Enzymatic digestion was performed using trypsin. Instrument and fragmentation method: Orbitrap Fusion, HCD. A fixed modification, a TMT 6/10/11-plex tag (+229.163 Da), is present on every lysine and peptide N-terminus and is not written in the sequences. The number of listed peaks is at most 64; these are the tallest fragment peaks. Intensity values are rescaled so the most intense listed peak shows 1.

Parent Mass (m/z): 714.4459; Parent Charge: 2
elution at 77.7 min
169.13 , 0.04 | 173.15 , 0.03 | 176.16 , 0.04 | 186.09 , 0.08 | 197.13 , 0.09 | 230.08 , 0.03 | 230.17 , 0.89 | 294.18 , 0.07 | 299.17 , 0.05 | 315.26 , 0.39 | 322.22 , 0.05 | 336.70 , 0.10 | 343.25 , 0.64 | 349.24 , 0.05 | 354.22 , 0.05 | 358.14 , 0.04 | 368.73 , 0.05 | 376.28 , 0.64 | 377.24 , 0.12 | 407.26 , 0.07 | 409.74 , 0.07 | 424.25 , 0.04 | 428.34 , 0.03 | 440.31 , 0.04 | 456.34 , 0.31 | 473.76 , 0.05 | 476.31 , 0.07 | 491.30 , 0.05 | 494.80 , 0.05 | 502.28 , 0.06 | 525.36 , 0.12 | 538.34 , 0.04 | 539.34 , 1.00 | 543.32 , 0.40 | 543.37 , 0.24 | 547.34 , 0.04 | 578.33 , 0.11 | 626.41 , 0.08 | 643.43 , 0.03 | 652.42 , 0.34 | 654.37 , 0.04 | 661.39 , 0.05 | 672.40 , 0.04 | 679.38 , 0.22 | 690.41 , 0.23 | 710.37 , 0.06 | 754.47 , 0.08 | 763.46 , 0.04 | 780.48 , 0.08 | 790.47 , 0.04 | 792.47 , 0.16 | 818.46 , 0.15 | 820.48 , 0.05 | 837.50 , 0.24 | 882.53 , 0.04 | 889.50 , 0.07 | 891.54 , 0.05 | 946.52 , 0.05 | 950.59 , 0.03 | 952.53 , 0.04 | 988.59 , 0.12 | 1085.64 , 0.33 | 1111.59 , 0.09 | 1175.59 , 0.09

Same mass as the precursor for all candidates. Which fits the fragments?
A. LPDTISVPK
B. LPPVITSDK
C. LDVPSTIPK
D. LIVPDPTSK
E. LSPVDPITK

Option B: LPPVITSDK. The number of matched b and y ions is 7 for A, 12 for B, 4 for C, 5 for D and 5 for E.

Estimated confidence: 99%
Assignments:
- tag ion, 230.17
- int. PPV, 294.18
- a(1), 315.26
- b(1), 343.25
- y(1), 376.28
- int. PPVI, 407.26
- b(2), 440.31
- y(2), 491.30
- y(7)^2, 494.80
- y(8)^2, 543.32
- y(3), 578.33
- y(4), 679.38
- y(5), 792.47
- y(6), 891.54
- y(7), 988.59
- y(8), 1085.64